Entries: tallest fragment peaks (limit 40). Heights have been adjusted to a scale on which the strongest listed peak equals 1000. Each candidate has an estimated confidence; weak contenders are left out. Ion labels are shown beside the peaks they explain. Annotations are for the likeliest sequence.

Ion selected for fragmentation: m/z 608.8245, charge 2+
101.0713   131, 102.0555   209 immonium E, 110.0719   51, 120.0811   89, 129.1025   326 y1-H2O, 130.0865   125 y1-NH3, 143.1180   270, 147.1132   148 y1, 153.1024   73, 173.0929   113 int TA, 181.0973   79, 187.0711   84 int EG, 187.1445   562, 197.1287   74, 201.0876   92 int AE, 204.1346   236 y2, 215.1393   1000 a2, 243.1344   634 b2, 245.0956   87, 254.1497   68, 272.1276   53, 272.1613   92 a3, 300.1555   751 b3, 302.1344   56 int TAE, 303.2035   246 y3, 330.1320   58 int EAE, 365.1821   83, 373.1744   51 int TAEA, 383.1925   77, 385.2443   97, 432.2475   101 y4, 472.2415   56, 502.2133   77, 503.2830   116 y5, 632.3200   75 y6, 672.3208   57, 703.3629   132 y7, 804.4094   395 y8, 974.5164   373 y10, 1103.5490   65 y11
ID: IEGITAEAEVGK
P(correct): 0.99
Modified residues: none | Formula: C52H89N13O20 | Calculated mass: 1215.6347 Da | Error: -0.2 ppm | Intensity explained: 73% | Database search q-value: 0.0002

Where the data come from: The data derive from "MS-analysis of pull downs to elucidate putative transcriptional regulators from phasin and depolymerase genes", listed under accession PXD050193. Sampled organism(s): Cupriavidus necator H16. Sample details: strain: Re2058/pCB113 (derived from H16); material: promoter pull-down eluate from crude protein extract; medium: mineral salts medium with canola oil and urea; treatment: promoter DNA pull-down. Protein digestion was performed with trypsin. Mass spectrometer used: Q Exactive HF. Note that fragments of known charge are reported as if singly charged.